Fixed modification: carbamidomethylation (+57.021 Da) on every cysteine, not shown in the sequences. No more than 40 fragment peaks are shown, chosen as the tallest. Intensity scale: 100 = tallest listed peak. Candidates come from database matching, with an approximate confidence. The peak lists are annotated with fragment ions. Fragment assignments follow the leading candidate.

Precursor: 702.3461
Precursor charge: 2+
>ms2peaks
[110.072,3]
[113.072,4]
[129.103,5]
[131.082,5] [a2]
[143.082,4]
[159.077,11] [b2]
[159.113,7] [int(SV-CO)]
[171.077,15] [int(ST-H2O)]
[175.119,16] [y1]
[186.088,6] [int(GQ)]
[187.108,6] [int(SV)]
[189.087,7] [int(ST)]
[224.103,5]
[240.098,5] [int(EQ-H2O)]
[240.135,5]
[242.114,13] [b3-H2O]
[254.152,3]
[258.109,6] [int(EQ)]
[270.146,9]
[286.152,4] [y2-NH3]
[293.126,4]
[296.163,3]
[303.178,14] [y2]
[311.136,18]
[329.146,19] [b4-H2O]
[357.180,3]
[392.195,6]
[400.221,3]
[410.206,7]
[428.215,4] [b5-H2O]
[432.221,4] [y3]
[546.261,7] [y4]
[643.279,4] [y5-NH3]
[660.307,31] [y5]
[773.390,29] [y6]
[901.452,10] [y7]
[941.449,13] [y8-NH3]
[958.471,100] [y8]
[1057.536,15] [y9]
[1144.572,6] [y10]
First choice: ASTSVGQINNEQR
Probability correct: 99%
Runners-up: nothing close
PTMs: none | Elemental formula: C55H94N20O23 | Theoretical neutral mass: 1402.6801 Da | Error: -1.7 ppm | Backbone bonds with an ion: 11 of 12 | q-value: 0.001 | Termini: one end was not made by the enzyme

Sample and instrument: The proteins underwent trypsin digestion. Instrument: Q Exactive. Charge deconvolution was applied to those fragments whose charge was readable.